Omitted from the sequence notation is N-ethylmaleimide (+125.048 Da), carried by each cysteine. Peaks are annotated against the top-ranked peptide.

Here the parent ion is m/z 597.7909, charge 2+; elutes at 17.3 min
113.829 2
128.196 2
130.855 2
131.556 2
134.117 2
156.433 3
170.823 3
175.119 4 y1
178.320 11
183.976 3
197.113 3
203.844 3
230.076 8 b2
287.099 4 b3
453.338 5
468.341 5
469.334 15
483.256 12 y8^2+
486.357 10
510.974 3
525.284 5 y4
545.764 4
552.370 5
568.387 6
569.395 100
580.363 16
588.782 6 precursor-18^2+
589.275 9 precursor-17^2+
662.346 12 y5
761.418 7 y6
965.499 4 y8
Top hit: NDGFVHNHVR
Estimated confidence: 99%
Competing matches: none
Modifications: none; Elemental formula: C51H75N19O15; Calculated mass: 1193.5690 Da; Bond coverage: 6 of 9; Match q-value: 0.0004; Precursor neutral mass: 1193.567 Da; Residues the ladder does not order: N1-D2, N7-V9

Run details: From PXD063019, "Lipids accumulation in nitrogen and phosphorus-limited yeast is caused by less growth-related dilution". Organisms in this study: Yarrowia lipolytica and Rhodotorula toruloides. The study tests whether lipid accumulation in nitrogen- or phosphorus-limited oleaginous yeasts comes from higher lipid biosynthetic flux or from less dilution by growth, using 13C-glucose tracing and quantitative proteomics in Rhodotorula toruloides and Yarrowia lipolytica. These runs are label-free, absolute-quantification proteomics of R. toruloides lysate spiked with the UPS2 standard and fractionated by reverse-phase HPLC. Sample details: strain: IFO0880; material: cells; method: label-free data-dependent acquisition, Orbitrap Fusion Lumos. The digestion used trypsin. For these spectra the fragmentation method was HCD.